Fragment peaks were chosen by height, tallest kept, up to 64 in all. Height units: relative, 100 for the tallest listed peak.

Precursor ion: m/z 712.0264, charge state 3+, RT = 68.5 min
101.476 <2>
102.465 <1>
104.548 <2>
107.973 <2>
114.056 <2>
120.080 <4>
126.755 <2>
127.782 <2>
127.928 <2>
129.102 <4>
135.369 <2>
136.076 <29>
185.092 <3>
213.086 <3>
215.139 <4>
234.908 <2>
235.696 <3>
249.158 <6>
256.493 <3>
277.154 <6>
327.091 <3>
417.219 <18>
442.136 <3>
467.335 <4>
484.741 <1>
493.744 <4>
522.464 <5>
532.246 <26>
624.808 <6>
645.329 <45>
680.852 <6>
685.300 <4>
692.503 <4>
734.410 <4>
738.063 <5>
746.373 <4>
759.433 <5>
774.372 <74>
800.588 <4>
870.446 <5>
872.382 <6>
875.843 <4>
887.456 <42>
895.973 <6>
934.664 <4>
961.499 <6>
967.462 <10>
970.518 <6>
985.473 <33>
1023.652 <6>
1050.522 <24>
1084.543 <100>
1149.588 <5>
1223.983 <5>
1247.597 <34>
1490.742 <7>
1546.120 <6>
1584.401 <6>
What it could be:
- DPMDIRGSIVYLEIDNRQ (confidence 0.99)
Modified residues: none; Chemical formula: C91H148N26O31S; Calculated monoisotopic mass: 2133.0525 Da; Precursor error: +2.3 ppm; Protein match: Neurogenic locus notch homolog protein 1 (NOTCH1, F1MSM3); Protein positions: 1656-1673; Protein's organism: Bos taurus; Order not fixed by the main ion series: D1-P2, D4-S8, N16-Q18
Annotated peaks: [(417.22, "y(3)"), (532.25, "y(4)"), (645.33, "y(5)"), (774.37, "y(6)"), (887.46, "y(7)"), (1050.52, "y(8)"), (1149.59, "y(9)"), (895.97, "y(15)++"), (961.50, "y(16)++"), (213.09, "b(2)"), (872.38, "b(8)"), (985.47, "b(9)"), (1084.54, "b(10)"), (1247.60, "b(11)"), (680.85, "b(12)++"), (967.46, "b(9)-H2O"), (185.09, "a(2)"), (249.16, "int YL-CO"), (277.15, "int YL"), (136.08, "immonium Y")]

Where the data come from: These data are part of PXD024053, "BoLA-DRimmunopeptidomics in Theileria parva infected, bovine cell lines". The sample was prepared from Bos taurus. The peptides were measured without protease digestion.